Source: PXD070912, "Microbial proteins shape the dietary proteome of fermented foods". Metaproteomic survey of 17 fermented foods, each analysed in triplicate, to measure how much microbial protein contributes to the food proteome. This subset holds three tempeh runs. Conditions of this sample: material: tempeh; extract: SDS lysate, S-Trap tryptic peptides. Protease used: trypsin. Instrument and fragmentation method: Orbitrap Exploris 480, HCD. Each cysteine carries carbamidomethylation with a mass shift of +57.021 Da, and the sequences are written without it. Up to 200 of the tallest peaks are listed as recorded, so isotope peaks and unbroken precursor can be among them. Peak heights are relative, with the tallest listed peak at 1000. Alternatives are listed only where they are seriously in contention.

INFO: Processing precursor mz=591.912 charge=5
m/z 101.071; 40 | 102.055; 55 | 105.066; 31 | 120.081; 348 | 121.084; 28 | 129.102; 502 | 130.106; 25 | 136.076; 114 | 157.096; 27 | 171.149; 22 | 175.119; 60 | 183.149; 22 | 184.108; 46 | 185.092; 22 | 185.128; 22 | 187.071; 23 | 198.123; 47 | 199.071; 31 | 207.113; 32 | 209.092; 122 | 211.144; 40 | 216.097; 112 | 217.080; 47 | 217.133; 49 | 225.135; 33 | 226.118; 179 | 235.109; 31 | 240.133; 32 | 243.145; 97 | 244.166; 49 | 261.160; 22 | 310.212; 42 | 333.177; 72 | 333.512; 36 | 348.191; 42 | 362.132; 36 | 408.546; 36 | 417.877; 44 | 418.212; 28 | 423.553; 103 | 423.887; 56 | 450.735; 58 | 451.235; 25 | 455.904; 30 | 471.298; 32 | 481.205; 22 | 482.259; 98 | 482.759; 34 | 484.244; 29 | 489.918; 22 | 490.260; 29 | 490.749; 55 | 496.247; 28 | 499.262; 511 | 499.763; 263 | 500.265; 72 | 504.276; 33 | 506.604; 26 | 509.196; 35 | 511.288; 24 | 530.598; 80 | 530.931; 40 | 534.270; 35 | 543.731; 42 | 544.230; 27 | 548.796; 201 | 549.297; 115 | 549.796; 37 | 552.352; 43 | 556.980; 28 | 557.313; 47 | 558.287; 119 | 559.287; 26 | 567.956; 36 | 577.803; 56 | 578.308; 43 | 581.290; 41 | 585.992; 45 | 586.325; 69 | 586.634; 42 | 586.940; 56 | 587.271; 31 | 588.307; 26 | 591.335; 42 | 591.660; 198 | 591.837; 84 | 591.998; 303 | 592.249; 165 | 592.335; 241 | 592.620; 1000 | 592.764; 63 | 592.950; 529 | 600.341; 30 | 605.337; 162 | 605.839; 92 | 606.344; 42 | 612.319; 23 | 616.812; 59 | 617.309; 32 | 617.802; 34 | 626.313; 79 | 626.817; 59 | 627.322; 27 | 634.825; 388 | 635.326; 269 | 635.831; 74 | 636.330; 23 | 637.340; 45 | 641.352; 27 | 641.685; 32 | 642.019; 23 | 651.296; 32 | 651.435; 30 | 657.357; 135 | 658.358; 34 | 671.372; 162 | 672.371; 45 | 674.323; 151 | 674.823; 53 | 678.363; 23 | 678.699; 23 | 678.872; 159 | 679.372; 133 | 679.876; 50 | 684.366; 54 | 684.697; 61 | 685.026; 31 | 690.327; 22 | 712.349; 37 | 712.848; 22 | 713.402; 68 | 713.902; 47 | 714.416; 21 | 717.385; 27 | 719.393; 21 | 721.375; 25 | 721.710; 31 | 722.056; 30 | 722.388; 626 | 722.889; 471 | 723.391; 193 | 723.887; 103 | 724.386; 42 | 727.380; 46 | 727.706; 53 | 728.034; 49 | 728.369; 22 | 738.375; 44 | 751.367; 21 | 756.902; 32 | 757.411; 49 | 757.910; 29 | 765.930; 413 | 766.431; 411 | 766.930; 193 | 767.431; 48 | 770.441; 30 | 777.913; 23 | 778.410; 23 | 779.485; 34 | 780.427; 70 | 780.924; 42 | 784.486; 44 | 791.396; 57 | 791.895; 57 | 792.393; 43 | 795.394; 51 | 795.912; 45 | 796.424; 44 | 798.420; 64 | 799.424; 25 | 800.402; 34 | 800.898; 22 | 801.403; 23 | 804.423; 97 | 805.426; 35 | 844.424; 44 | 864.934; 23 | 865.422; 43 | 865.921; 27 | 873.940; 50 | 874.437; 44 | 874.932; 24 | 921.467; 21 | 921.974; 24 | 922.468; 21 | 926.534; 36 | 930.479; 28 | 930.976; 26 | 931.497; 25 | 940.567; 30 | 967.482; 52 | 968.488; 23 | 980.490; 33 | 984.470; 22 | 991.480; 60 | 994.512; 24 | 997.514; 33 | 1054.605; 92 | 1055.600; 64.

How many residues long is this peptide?
Its length is 25 residues.

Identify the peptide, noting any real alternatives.
- SQQARQVKNNNPFSFLVPPQESQRR 99%

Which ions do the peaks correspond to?
Q immonium at 101.071, E immonium at 102.055, F immonium at 120.081, F immonium isotope at 121.084, y1 at 175.119, internal PQ-28 at 198.123, b2-17 at 199.071, internal FS-28 at 207.113, b2 at 216.097, internal ES at 217.080, internal PQ at 226.118, internal FS at 235.109, internal KN at 243.145, internal FL at 261.160, internal LVP at 310.212, y8^3+ at 333.177, y8^3+ isotope at 333.512, internal SFL at 348.191, b11^3+ at 423.553, b11^3+ isotope at 423.887, y7^2+ at 450.735, y7^2+ isotope at 451.235, b12^3+ at 455.904, y8-18^2+ at 490.260, y8-17^2+ at 490.749, y8^2+ at 499.262, y8^2+ isotope at 499.763, y8^2+ 2nd isotope at 500.265, y9^2+ at 548.796, y9^2+ isotope at 549.297, y9^2+ 2nd isotope at 549.796, b10^2+ at 577.803, b10^2+ isotope at 578.308, p-18^5+ at 588.307, y10^2+ at 605.337, y10^2+ isotope at 605.839, y10^2+ 2nd isotope at 606.344, b11-17^2+ at 626.313, b11-17^2+ isotope at 626.817, b11-17^2+ 2nd isotope at 627.322, b11^2+ at 634.825, b11^2+ isotope at 635.326, b11^2+ 2nd isotope at 635.831, b11^2+ 3rd isotope at 636.330, y11^2+ at 678.872, y11^2+ isotope at 679.372, y11^2+ 2nd isotope at 679.876, y12^2+ at 722.388, y12^2+ isotope at 722.889, y12^2+ 2nd isotope at 723.391, y12^2+ 3rd isotope at 723.887, b14-18^2+ at 791.396, b14-18^2+ isotope at 791.895, b14-18^2+ 2nd isotope at 792.393, b7 at 798.420, b7 isotope at 799.424, b14^2+ at 800.402, b14^2+ isotope at 800.898, b14^2+ 2nd isotope at 801.403, b15-18^2+ at 864.934, b15-17^2+ at 865.422, b15-17^2+ isotope at 865.921, b15^2+ at 873.940, b15^2+ isotope at 874.437, b15^2+ 2nd isotope at 874.932, b16-18^2+ at 921.467, b16-18^2+ isotope at 921.974, b16-18^2+ 2nd isotope at 922.468, b16^2+ at 930.479, b16^2+ isotope at 930.976, y8-17 at 980.490, y8 at 997.514